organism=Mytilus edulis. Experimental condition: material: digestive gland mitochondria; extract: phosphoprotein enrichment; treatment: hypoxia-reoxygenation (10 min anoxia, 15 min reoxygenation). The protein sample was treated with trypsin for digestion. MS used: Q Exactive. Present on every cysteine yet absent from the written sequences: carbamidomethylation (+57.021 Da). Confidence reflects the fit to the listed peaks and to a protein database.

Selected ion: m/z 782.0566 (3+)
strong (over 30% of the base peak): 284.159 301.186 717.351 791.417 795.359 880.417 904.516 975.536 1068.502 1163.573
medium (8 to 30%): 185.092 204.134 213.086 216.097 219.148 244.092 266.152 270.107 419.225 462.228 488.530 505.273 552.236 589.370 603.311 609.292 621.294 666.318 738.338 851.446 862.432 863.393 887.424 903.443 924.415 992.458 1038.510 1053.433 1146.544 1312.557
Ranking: {"FVAGDISTNYLPSVYPDGFPGK": "90%"}
Modifications: none
Formula: C110H158N24O33
Theoretical neutral mass: 2343.1423 Da
Intensity explained: 58%
Bonds covered: 8 of 21
Stretches of unproven order: F1-I6, S7-Y10, P12-V14, P16-D17, G18-F19, G21-K22
Ion assignments:
204.134 → y2
301.186 → y3
505.273 → y5
717.351 → y7
880.417 → y8
1163.573 → y11
603.311 → b6
1068.502 → b10
284.159 → y3-NH3
863.393 → y8-NH3
1146.544 → y11-NH3
887.424 → b9-H2O
219.148 → a2
185.092 → internal-PS
213.086 → internal-PD
216.097 → internal-TN
244.092 → internal-AGD
270.107 → internal-PDG